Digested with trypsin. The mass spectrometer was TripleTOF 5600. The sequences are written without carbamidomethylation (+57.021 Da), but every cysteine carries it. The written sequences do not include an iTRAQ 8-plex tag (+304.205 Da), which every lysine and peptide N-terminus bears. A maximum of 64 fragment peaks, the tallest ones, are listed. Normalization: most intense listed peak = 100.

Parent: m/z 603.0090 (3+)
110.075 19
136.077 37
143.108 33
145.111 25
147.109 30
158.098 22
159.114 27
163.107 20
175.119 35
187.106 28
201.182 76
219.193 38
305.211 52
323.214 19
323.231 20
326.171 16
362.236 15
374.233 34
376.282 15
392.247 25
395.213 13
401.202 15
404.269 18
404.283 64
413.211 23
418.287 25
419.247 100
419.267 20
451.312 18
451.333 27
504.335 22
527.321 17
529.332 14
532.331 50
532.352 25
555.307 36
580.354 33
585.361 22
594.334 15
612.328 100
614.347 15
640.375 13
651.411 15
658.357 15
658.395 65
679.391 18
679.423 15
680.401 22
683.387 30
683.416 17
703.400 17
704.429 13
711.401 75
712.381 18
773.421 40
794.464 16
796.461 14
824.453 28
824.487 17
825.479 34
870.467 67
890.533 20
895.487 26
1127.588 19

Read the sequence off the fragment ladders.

At charge 3+, a precursor m/z of 603.0090 gives a neutral mass of 1806.005 Da.

The y-ion series, read from the C-terminus, with a start of 19.018 (water plus a proton):
y1 175.119: +156.101 = R
y 658.395: +483.276 = an open gap
y 773.421: +115.026 = D
y 870.467: +97.046 = P
Last y ion to whole peptide (MH+): 936.55 = an open gap

b fragments, read from the N-terminus, starting with one proton (1.007):
b1 392.247: +391.240 = S with the terminal +304.21
b2 555.307: +163.060 = Y
b3 612.328: +57.021 = G
b4 711.401: +99.073 = V
b5 824.487: +113.086 = L/I

From b 824.487, y 870.467 and the neutral mass: 113.07 = L/I

These singly charged ions give only part of the sequence: SYGVLLPD(483.276 Da)R. L = Leu or Ile.

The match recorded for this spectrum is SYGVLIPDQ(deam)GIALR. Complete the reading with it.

Q(deam)GIAL accounts for the 483.276 gap (calc. 483.269).
Total: 1806.019 Da calculated, 1806.005 Da from the precursor.

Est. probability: 0.95
Ion assignments:
- b3, 612.328
- b4, 711.401
- y8, 870.467
- y6, 658.395
- intact tag, 305.211
- y7, 773.421
- imm Y, 136.077
- b2, 555.307
- y1, 175.119
- b1, 392.247
- a2, 527.321
- b5, 824.487
- internal IPD, 326.171